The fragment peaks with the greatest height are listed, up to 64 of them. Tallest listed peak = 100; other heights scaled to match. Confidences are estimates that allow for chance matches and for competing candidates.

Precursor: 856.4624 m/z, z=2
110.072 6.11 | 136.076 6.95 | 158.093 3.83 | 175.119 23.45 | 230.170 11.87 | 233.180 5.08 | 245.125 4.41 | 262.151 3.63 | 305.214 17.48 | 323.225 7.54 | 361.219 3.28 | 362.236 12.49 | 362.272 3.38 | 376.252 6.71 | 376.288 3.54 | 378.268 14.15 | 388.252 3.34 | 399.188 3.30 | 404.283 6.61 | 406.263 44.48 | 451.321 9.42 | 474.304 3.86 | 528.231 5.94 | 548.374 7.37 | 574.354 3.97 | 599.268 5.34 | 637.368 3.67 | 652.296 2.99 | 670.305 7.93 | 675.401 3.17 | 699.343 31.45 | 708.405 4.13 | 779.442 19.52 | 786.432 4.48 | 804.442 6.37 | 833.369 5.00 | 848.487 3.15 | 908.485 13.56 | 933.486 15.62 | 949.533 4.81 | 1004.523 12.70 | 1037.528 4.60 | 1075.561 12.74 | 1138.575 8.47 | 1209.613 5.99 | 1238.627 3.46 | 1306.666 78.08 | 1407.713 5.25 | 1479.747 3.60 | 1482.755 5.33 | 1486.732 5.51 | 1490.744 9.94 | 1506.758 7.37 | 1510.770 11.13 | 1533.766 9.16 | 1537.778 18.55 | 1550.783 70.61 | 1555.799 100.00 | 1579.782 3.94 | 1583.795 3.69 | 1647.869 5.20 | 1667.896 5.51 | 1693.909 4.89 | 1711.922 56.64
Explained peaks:
175.119 y1 +R
262.151 y2 +S
361.219 y3 +V
474.304 y4 +L
637.368 y5 +Y
708.405 y6 +A
779.442 y7 +A
908.485 y8 +E
1037.528 y9 +E
1138.575 y10 +T
1209.613 y11 +A
1306.666 y12 +P
406.263 b1 +[TMTpro]-T
574.354 b3 +PA
675.401 b4 +T
804.442 b5 +E
933.486 b6 +E
1004.523 b7 +A
1075.561 b8 +A
1238.627 b9 +Y
158.093 y1-NH3
245.125 y2-NH3
786.432 b5-H2O
378.268 a1
1711.922 parent
399.188 internal-PATE
528.231 internal-PATEE
599.268 internal-PATEEA
136.076 imm. Y
305.214 intact tag
Assignment: [TMTpro]-TPATEEAAYLVSR, confident
Mods: a TMTpro tag on the N-terminus
Molecular formula: C69[13C]7H123N17[15N]2O25
Intensity explained: 49%
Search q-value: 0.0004
Neutral mass: 1710.910 Da
Residues the ladder does not order: none

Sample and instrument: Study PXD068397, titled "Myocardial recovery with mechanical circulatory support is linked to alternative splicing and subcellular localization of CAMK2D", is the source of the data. Species sampled: Homo sapiens. enzyme=trypsin. Instrument of acquisition: Q Exactive HF-X. Charge deconvolution was applied to those fragments whose charge was readable.